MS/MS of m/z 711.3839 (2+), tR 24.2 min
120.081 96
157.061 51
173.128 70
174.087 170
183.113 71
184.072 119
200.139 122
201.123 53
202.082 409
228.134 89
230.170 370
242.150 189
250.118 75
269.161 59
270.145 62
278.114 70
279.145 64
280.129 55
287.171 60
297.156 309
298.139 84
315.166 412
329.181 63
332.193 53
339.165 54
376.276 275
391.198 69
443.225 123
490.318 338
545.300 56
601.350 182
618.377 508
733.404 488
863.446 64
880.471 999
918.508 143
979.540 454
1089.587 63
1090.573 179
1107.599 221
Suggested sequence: NSIQVFDQNK[TMT6plex]
How sure: almost certain, 99%
Molecular formula: C59[13C]4H101N16[15N]O20; Precursor mass error: +1.3 ppm; Bond coverage: 8 of 9; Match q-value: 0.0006; Precursor neutral mass: 1420.753 Da
Peak assignments: immonium F (120.081), internal SI-CO (173.128), a2 (174.087), internal SI-H2O (183.113), b2-H2O (184.072), internal QV-CO (200.139), internal SI (201.123), b2 (202.082), internal QV (228.134), whole tag (230.170), internal IQ (242.150), a3 (287.171), b3-H2O (297.156), b3-NH3 (298.139), b3 (315.166), internal SIQ (329.181), y1 (376.276), b4 (443.225), y2 (490.318), y7-H2O(2+) (545.300), y3-NH3 (601.350), y3 (618.377), y4 (733.404), y5-NH3 (863.446), y5 (880.471), y6 (979.540), y7-H2O (1089.587), y7-NH3 (1090.573), y7 (1107.599)

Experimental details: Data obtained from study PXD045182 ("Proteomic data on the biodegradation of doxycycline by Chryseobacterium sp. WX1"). organism=Chryseobacterium sp. P567. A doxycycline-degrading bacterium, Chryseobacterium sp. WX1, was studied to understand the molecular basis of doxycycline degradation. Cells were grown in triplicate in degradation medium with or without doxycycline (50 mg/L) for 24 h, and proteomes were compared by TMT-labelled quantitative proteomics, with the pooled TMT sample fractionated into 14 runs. Recorded for this sample: strain: WX1; material: cells; time: 24 h; medium: doxycycline degradation medium. The peptides come from proteins digested with trypsin. MS/MS on Orbitrap Exploris 480, fragmentation by HCD.